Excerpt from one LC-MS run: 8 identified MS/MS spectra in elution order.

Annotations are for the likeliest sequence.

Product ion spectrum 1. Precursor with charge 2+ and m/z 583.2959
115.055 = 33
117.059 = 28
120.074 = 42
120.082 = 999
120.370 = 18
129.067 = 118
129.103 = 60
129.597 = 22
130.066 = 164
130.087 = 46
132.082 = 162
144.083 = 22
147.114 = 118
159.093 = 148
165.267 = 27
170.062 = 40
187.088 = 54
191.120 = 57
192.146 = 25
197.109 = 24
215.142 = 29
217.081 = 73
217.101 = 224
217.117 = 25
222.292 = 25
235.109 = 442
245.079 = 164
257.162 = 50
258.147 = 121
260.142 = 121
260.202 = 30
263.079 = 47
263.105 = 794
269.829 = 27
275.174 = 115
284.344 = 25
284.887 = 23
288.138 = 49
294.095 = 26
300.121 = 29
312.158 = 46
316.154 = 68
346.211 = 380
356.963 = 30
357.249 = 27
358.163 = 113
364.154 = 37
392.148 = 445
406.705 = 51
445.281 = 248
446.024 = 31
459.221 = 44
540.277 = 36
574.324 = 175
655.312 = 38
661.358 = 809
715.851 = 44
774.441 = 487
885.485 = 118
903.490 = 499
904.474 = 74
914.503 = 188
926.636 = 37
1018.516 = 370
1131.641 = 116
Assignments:
147.114,y1
275.174,y2
346.211,y3
445.281,y4
574.324,y5
661.358,y6
774.441,y7
903.490,y8
1018.516,y9
263.105,b2
392.148,b3
129.103,y1-H2O
130.087,y1-NH3
257.162,y2-H2O
258.147,y2-NH3
235.109,a2
364.154,a3
217.081,SE internal
245.079,DE internal
316.154,SEV internal
358.163,DEL internal
120.082,F immonium
Putative peptide: FDELSEVAQK (confident, 99%)
Molecular formula: C51H80N12O19
Precursor error: +9.4 ppm
Bonds covered: 9 of 9
Protein match: Carboxypeptidase A2 (CPA2, P48052)
Location: 326-335

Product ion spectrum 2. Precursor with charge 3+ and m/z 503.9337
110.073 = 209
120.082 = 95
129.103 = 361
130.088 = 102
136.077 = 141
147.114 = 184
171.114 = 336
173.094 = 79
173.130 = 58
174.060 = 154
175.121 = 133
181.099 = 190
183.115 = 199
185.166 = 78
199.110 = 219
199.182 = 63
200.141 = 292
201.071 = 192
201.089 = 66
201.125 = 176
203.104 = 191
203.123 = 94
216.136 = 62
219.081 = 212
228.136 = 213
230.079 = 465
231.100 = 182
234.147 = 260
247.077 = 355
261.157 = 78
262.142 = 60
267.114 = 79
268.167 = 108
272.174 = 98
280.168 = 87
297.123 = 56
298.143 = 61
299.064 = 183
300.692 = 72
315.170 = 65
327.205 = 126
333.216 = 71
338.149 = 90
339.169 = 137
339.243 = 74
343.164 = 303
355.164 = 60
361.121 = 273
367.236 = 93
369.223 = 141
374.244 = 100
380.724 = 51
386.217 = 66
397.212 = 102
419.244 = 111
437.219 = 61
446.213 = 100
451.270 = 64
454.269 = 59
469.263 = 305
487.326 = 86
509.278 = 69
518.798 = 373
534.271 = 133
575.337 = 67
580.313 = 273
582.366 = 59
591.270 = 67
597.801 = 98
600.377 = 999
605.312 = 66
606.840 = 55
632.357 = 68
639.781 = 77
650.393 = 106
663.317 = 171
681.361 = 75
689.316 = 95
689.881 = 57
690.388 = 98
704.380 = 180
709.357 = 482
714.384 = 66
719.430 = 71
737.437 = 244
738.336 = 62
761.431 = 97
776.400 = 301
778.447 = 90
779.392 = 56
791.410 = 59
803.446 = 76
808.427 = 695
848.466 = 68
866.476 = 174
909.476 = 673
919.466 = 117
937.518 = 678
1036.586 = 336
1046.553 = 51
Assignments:
147.114,y1
234.147,y2
333.216,y3
600.377,y6
300.692,y6^2
737.437,y7
369.223,y7^2
866.476,y8
937.518,y9
469.263,y9^2
1036.586,y10
518.798,y10^2
575.337,y11^2
632.357,y12^2
689.881,y13^2
247.077,b2
361.121,b3
129.103,y1-H2O
130.088,y1-NH3
216.136,y2-H2O
582.366,y6-H2O
719.430,y7-H2O
848.466,y8-H2O
681.361,y13-NH3^2
219.081,a2
268.167,PGL internal
327.205,NLV internal
338.149,AEH internal
343.164,DNL internal
367.236,PGLV internal
437.219,VAEH internal
454.269,PGLVS internal
110.073,H immonium
Putative peptide: MDNLVAEHPGLVSK (confident, 99%)
Molecular formula: C65H108N18O21S
Precursor error: +9.0 ppm
Bonds covered: 11 of 13
Protein match: Carboxypeptidase A2 (CPA2, P48052)
Location: 133-146

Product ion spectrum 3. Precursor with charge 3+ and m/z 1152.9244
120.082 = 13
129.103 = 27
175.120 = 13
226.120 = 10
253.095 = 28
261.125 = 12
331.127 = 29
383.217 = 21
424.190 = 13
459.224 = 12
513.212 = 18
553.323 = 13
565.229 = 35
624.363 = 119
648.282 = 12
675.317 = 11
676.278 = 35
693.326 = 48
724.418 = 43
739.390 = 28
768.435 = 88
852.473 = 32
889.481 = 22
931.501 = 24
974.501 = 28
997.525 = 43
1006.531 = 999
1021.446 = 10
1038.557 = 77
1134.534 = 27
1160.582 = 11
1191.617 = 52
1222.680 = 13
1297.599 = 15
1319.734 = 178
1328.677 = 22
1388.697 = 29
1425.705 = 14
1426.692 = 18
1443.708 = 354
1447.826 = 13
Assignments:
175.120,y1
383.217,y3
553.323,y5
624.363,y6
739.390,y7
852.473,y8
1038.557,y9
1222.680,y11
1319.734,y12
1447.826,y13
724.418,y13^2
889.481,y17^2
1006.531,y19^2
997.525,y19-H2O^2
331.127,TGGD internal
120.082,F immonium
Putative peptide: [+42.0106]-SSFENRPMNVLKFSTGGDKPAIWLDAGIHAR (fairly confident, 90%)
Molecular formula: C154H238N44O45S
Precursor error: +3.0 ppm
Bonds covered: 12 of 30
Protein match: Carboxypeptidase A2 (CPA2, P48052)
Location: 151-181

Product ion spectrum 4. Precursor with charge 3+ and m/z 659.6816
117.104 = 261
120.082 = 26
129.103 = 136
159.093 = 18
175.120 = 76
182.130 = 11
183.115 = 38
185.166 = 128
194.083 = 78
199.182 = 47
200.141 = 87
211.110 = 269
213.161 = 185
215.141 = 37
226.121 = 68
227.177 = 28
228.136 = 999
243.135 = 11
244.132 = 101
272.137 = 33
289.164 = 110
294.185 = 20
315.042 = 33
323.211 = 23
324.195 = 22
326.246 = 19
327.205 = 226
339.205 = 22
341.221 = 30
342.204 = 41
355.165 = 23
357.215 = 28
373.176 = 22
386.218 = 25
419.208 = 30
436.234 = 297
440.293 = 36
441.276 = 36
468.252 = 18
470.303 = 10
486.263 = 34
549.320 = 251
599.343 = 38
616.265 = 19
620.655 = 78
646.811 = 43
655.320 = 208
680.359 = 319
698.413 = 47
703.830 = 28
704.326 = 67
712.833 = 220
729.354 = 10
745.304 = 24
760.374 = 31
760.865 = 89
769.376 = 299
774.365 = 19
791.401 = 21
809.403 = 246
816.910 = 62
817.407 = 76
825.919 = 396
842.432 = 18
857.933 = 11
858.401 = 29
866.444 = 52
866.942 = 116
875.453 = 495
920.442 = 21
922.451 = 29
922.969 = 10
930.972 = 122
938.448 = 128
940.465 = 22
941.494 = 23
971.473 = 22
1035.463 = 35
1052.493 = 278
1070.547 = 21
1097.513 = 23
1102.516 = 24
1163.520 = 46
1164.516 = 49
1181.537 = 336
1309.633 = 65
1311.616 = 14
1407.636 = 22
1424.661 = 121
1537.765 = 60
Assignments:
175.120,y1
289.164,y2
436.234,y3
549.320,y4
680.359,y5
809.403,y6
938.448,y7
1052.493,y8
1181.537,y9
1309.633,y10
655.320,y10^2
1424.661,y11
712.833,y11^2
769.376,y12^2
825.919,y13^2
875.453,y14^2
228.136,b2
327.205,b3
440.293,b4
272.137,y2-NH3
419.208,y3-NH3
791.401,y6-H2O
920.442,y7-H2O
1035.463,y8-NH3
1163.520,y9-H2O
1164.516,y9-NH3
646.811,y10-NH3^2
1407.636,y11-NH3
703.830,y11-H2O^2
704.326,y11-NH3^2
760.374,y12-H2O^2
760.865,y12-NH3^2
816.910,y13-H2O^2
817.407,y13-NH3^2
866.444,y14-H2O^2
866.942,y14-NH3^2
930.972,y15-NH3^2
211.110,b2-NH3
200.141,a2
185.166,VL-CO internal
199.182,LL-CO internal
213.161,VL internal
227.177,LL internal
244.132,DK internal
326.246,VLL internal
341.221,QVL internal
342.204,LLD internal
355.165,DKE-H2O internal
357.215,LDK internal
373.176,DKE internal
441.276,VLLD internal
470.303,LLDK internal
486.263,LDKE internal
120.082,F immonium
Putative peptide: VQVLLDKENEEMLFNR (confident, 99%)
Molecular formula: C86H141N23O28S
Precursor error: +9.7 ppm
Bonds covered: 14 of 15
Protein match: Carboxypeptidase A2 (CPA2, P48052)
Location: 95-110

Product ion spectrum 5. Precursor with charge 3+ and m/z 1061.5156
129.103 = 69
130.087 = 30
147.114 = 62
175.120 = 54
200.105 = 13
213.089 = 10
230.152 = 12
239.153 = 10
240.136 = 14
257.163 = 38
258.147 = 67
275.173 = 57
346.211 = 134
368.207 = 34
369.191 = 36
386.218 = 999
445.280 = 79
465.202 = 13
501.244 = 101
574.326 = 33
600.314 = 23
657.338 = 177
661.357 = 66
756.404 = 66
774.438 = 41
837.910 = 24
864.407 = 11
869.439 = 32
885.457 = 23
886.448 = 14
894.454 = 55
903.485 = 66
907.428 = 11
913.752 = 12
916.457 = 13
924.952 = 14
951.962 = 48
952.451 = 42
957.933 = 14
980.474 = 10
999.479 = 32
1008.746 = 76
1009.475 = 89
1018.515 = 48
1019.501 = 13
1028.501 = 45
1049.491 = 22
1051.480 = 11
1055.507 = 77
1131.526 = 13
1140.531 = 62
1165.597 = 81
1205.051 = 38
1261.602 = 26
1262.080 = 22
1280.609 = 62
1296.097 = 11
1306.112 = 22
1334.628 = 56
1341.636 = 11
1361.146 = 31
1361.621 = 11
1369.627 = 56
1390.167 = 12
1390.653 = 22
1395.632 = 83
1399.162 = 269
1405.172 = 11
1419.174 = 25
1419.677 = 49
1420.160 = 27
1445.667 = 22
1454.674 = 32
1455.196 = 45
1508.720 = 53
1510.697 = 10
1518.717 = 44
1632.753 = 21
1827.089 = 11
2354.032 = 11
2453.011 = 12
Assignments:
147.114,y1
275.173,y2
346.211,y3
445.280,y4
574.326,y5
661.357,y6
774.438,y7
903.485,y8
1018.515,y9
1280.609,y11
1395.632,y12
1508.720,y13
869.439,y15^2
1445.667,b11
837.910,b13^2
894.454,b14^2
951.962,b15^2
1009.475,b16^2
1140.531,b18^2
1205.051,b19^2
1261.602,b20^2
1369.627,b22^2
1419.174,b23^2
1454.674,b24^2
1518.717,b25^2
129.103,y1-H2O
130.087,y1-NH3
257.163,y2-H2O
886.448,y8-NH3
501.244,y9-NH3^2
1131.526,b18-H2O^2
1296.097,b21-H2O^2
258.147,a2
1055.507,precursor-H2O^3
1419.677,b23^2+i
Putative peptide: [+43.0058]-Q[+0.9840]LLMFPYGYKC[+57.0215]TKLDDFDELSEVAQK (confident, 99%)
Molecular formula: C143H216N32O46S2
Precursor error: +8.2 ppm
Bonds covered: 14 of 25
Protein match: Carboxypeptidase A2 (CPA2, P48052)
Location: 310-335

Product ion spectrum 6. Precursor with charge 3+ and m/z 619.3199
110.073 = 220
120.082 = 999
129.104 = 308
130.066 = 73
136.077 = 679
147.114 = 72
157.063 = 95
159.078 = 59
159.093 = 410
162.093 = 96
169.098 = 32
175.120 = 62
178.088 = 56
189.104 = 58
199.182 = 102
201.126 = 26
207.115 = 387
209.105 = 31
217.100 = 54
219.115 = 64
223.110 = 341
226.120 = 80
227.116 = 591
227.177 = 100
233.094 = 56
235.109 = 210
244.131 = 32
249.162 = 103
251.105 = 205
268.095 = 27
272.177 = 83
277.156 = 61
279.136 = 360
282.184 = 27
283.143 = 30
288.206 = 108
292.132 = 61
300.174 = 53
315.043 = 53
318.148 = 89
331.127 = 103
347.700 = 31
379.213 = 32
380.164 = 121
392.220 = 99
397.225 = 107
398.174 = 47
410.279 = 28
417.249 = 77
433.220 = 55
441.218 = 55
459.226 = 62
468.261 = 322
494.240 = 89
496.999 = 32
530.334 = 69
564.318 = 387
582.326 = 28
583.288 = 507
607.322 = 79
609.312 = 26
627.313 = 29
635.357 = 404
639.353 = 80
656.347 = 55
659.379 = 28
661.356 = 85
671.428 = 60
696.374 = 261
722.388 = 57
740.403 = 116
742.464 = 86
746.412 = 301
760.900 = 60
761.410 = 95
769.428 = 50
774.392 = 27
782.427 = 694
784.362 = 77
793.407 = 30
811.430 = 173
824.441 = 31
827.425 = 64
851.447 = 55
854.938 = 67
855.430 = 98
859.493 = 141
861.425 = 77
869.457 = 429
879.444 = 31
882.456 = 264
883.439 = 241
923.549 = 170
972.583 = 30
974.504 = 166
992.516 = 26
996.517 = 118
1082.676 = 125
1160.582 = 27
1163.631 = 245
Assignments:
227.116,y2
397.225,y4
468.261,y5
583.288,y6
696.374,y7
882.456,y8
1163.631,y11
582.326,y11^2
760.900,y15^2
811.430,y16^2
854.938,y17^2
235.109,b2
861.425,b9
974.504,b10
1160.582,b11
209.105,y2-H2O
379.213,y4-H2O
283.143,y6-H2O^2
217.100,b2-H2O
318.148,b3-H2O
207.115,a2
282.184,PAI internal
331.127,TGGD internal
410.279,KPAI internal
110.073,H immonium
120.082,F immonium
159.093,W immonium
Putative peptide: FSTGGDKPAIWLDAGIHA (confident, 99%)
Molecular formula: C85H126N22O25
Precursor error: +6.1 ppm
Bonds covered: 11 of 17
Protein match: Carboxypeptidase A2 (CPA2, P48052)
Location: 163-180

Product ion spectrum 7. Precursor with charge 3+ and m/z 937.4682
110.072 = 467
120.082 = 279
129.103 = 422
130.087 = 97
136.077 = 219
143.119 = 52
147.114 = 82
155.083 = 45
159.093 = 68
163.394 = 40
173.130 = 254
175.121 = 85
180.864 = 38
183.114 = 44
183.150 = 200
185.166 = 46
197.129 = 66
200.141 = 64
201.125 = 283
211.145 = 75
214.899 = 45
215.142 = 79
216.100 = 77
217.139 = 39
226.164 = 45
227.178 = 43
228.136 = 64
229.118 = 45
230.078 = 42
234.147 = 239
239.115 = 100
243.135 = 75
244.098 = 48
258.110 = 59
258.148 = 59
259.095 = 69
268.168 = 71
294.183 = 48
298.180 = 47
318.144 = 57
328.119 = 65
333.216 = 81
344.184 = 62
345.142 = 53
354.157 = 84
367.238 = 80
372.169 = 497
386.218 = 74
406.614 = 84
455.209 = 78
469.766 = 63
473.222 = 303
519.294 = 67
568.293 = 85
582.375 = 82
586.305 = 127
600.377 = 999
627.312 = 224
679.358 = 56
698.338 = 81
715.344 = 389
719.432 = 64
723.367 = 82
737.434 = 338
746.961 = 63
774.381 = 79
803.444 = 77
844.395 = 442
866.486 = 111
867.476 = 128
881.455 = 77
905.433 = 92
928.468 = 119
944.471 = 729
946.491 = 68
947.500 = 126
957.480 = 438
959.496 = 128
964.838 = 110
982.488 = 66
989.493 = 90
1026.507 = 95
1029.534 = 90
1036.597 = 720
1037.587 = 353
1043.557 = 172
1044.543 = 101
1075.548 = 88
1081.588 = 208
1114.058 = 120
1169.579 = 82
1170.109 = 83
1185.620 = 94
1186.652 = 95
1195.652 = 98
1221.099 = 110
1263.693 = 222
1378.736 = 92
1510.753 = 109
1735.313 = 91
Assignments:
147.114,y1
234.147,y2
333.216,y3
600.377,y6
737.434,y7
866.486,y8
1036.597,y10
1263.693,y12
1378.736,y13
1169.579,y21^2
372.169,b3
473.222,b4
586.305,b5
715.344,b6
844.395,b7
957.480,b8
129.103,y1-H2O
130.087,y1-NH3
215.142,y4-NH3^2
582.375,y6-H2O
719.432,y7-H2O
354.157,b3-H2O
455.209,b4-H2O
568.293,b5-H2O
1026.507,b9-H2O
155.083,PG internal
173.130,IS-CO internal
183.114,IS-H2O internal
200.141,NL-CO internal
201.125,IS internal
216.100,SQ internal
228.136,NL internal
230.078,DN internal
239.115,HT internal
243.135,LE internal
258.110,QE internal
259.095,EE internal
268.168,PGL internal
344.184,TLE internal
345.142,SQE internal
367.238,PGLV internal
110.072,H immonium
136.077,Y immonium
Putative peptide: AYHTLEEISQEMDNLVAEHPGLVSK (confident, 99%)
Molecular formula: C122H192N32O42S
Precursor error: +8.4 ppm
Bonds covered: 15 of 24
Protein match: Carboxypeptidase A2 (CPA2, P48052)
Location: 122-146

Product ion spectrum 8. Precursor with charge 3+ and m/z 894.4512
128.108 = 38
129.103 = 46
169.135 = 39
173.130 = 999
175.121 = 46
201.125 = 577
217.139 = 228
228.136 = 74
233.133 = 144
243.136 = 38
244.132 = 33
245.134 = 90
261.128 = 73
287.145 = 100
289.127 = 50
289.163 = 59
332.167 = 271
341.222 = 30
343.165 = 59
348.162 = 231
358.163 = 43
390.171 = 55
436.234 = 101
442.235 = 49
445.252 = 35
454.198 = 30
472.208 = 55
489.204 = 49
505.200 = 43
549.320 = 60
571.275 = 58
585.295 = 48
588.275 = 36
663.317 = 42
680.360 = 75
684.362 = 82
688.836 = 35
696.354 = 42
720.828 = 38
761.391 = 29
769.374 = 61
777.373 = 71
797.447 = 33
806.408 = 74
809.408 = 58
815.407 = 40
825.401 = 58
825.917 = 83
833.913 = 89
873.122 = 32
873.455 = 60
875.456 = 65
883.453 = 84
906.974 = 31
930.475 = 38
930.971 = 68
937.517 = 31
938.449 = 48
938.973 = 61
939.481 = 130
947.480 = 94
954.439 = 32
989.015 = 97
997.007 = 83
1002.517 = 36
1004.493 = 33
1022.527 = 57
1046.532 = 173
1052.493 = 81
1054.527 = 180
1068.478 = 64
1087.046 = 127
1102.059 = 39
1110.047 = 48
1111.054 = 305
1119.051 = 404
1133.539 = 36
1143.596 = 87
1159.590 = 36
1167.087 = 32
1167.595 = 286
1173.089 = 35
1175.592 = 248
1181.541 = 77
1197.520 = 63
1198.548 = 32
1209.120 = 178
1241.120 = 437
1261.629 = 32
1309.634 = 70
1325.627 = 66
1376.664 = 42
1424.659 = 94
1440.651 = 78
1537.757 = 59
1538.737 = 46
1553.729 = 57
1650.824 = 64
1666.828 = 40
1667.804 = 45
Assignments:
175.121,y1
289.163,y2
436.234,y3
549.320,y4
696.354,y5
825.401,y6
954.439,y7
1068.478,y8
1197.520,y9
1325.627,y10
663.317,y10^2
1440.651,y11
720.828,y11^2
1553.729,y12
777.373,y12^2
1666.828,y13
833.913,y13^2
883.453,y14^2
947.480,y15^2
997.007,y16^2
1054.527,y17^2
1119.051,y18^2
1175.592,y19^2
1241.120,y20^2
201.125,b2
332.167,b3
445.252,b4
1004.493,y8-CH4SO
1261.629,y10-CH4SO
1376.664,y11-CH4SO
688.836,y11-CH4SO^2
938.973,y15-NH3^2
1022.527,y17-CH4SO^2
1087.046,y18-CH4SO^2
1110.047,y18-H2O^2
1143.596,y19-CH4SO^2
1167.087,y19-NH3^2
1209.120,y20-CH4SO^2
173.130,a2
873.122,precursor-CH4SO^3
217.139,IM-CO internal
228.136,VQ internal
233.133,M[+15.9949]L-CO internal
243.136,IE internal
244.132,DK internal
245.134,IM internal
261.128,M[+15.9949]L internal
341.222,QVL internal
343.165,DVQ internal
358.163,IED internal
390.171,EM[+15.9949]L internal
442.235,DVQV internal
472.208,EDVQ internal
489.204,MIED internal
873.455,precursor-CH4SO^3+i
939.481,y15-NH3^2+i
Putative peptide: SIMIEDVQVLLDKENEEM[+15.9949]LFNR (confident, 98%)
Molecular formula: C115H189N29O40S2
Precursor error: +8.6 ppm
Bonds covered: 20 of 21
Protein match: Carboxypeptidase A2 (CPA2, P48052)
Location: 89-110

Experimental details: The biological source of the sample is Homo sapiens. The peptide ions were fragmented by HCD.